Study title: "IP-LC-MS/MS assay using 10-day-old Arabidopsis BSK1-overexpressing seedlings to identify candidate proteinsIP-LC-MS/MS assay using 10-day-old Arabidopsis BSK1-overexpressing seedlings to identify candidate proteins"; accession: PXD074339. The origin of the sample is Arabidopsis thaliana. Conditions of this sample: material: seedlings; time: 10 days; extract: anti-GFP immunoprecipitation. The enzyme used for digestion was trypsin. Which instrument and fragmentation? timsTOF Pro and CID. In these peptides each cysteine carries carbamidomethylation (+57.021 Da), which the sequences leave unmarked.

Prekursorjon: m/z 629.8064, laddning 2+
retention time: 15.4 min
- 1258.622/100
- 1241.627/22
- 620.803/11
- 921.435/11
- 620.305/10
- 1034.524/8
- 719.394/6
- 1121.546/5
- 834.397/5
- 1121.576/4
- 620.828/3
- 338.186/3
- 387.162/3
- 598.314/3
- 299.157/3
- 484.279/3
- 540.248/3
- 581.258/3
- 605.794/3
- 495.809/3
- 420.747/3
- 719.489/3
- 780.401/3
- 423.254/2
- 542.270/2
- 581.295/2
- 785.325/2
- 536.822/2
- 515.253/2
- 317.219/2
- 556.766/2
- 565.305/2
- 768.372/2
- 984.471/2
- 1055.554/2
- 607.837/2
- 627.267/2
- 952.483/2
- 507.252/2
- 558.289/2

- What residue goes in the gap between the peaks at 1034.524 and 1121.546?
  The gap equals 87.022 and corresponds to serine (S), which has a residue mass of 87.032.

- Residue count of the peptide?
  Residues: 12.

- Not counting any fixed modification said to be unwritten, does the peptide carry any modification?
  Nope.

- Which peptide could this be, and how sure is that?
  - HSLSDSGTGELR (prob. 99%)

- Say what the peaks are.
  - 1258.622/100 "?"
- 1241.627/22 "?"
- 620.803/11 "precursor-H2O++"
- 921.435/11 "y9+"
- 620.305/10 "?"
- 1034.524/8 "y10+"
- 719.394/6 "?"
- 1121.546/5 "y11+"
- 834.397/5 "y8+"
- 1121.576/4 "?"
- 620.828/3 "?"
- 338.186/3 "b3+"
- 387.162/3 "?"
- 598.314/3 "?"
- 299.157/3 "?"
- 484.279/3 "?"
- 540.248/3 "b5+"
- 581.258/3 "?"
- 605.794/3 "?"
- 495.809/3 "?"
- 420.747/3 "?"
- 719.489/3 "?"
- 780.401/3 "?"
- 423.254/2 "?"
- 542.270/2 "?"
- 581.295/2 "?"
- 785.325/2 "?"
- 536.822/2 "?"
- 515.253/2 "?"
- 317.219/2 "?"
- 556.766/2 "?"
- 565.305/2 "?"
- 768.372/2 "?"
- 984.471/2 "?"
- 1055.554/2 "?"
- 607.837/2 "?"
- 627.267/2 "b6+"
- 952.483/2 "?"
- 507.252/2 "?"
- 558.289/2 "y5-NH3+"

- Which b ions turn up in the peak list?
  b3, b5 and b6.